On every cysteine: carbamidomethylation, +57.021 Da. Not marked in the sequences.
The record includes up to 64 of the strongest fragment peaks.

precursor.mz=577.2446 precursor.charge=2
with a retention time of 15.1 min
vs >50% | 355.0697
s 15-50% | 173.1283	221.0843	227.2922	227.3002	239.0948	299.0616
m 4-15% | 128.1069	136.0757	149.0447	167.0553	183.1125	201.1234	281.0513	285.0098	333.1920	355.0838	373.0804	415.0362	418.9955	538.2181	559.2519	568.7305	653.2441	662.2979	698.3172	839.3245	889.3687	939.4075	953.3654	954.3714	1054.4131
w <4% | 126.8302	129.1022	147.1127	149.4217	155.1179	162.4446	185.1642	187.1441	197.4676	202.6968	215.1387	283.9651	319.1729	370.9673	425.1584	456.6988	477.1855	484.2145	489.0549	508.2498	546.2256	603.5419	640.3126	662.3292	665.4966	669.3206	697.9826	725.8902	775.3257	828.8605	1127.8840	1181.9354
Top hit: VTNWDDM[Oxidation]EK (99%)
Elemental formula: C48H72N12O19S; Calculated mass: 1152.4757 Da; Mass error: -0.9 ppm; Matched intensity: 23%; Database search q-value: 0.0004; Order not shown by the fragments: D6-E8
Peaks accounted for:
| m/z | ion |
|---|---|
| 129.1022 | y1-H2O |
| 147.1127 | y1 |
| 173.1283 | a2 |
| 183.1125 | b2-H2O |
| 201.1234 | b2 |
| 477.1855 | y7++ |
| 484.2145 | b4-NH3 |
| 538.2181 | y4 |
| 568.7305 | precursor-NH3++ |
| 653.2441 | y5 |
| 775.3257 | y6-CH4SO |
| 839.3245 | y6 |
| 889.3687 | y7-CH4SO |
| 953.3654 | y7 |
| 954.3714 | y7 isotope |
| 1054.4131 | y8 |

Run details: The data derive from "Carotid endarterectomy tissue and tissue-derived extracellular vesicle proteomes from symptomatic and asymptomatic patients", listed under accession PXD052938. This one is from Homo sapiens. Digestion was done with trypsin. Spectra from Orbitrap Exploris 480, fragmentation method HCD.